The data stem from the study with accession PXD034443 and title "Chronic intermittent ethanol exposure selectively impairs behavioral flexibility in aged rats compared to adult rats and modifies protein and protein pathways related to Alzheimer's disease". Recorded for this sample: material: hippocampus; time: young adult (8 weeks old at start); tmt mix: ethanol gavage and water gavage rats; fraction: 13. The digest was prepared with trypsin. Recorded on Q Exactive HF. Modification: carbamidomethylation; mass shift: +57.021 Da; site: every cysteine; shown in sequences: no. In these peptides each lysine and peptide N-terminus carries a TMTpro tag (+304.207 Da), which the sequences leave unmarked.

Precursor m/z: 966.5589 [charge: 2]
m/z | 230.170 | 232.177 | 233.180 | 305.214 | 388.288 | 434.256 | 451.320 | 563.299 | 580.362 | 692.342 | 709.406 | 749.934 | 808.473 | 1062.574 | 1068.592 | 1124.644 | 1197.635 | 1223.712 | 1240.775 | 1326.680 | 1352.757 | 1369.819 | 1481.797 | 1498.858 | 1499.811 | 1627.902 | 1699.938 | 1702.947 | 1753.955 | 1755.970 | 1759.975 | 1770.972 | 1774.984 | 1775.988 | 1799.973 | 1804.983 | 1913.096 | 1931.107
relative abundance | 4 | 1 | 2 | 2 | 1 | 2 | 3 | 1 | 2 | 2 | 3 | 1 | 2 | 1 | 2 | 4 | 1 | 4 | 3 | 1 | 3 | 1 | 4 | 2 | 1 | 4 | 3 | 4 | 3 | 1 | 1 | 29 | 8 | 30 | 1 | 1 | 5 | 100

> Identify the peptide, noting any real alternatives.
EEEKVEEK
Assignment confidence: secure
Alternative assignments: none close

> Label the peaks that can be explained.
{"451.32": "y1 +K", "580.36": "y2 +E", "709.41": "y3 +E", "808.47": "y4 +V", "1240.78": "y5 +K", "1369.82": "y6 +E", "1498.86": "y7 +E", "749.93": "y7++", "434.26": "b1 +E", "563.30": "b2 +E", "692.34": "b3 +E", "1124.64": "b4 +K", "1223.71": "b5 +V", "1352.76": "b6 +E", "1481.80": "b7 +E", "305.21": "tag ion"}

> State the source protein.
Neurofilament medium polypeptide (Nefm, P12839), residues 629 to 636; the same sequence is also encoded elsewhere (other genes: 1).

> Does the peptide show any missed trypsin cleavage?
The enzyme failed to cut after K4, giving a count of 1.